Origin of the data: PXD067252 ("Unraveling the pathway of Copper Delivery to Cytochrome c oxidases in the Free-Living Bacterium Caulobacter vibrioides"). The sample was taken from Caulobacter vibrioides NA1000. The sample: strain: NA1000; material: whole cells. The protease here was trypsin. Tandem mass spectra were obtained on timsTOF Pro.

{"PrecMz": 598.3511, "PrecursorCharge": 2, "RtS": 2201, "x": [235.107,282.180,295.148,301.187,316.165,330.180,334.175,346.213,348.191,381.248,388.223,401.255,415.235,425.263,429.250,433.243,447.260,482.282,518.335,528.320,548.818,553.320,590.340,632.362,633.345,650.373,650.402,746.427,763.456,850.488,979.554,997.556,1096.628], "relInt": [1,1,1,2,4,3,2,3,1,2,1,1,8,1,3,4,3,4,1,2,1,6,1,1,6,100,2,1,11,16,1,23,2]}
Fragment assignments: 425.263 (y3), 482.282 (y4), 553.320 (y5), 650.373 (y6), 763.456 (y7), 850.488 (y8), 997.556 (y9), 1096.628 (y10), 548.818 (y10^2+), 346.213 (b3), 433.243 (b4), 295.148 (y2-17), 633.345 (y6-17), 746.427 (y7-17), 979.554 (y9-18), 415.235 (b4-18), 528.320 (b5-18), 235.107 (int(FS)), 282.180 (int(LPA)), 316.165 (int(VFS-18)), 330.180 (int(FSL-18)), 334.175 (int(VFS)), 348.191 (int(FSL)), 447.260 (int(VFSL))
ID: VVFSLPAGLHR (secure)
Calculated mass: 1194.6873 Da
Explained intensity: 94%
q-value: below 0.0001
Species: Caulobacter vibrioides
Residues whose order the peaks leave open: L9-R11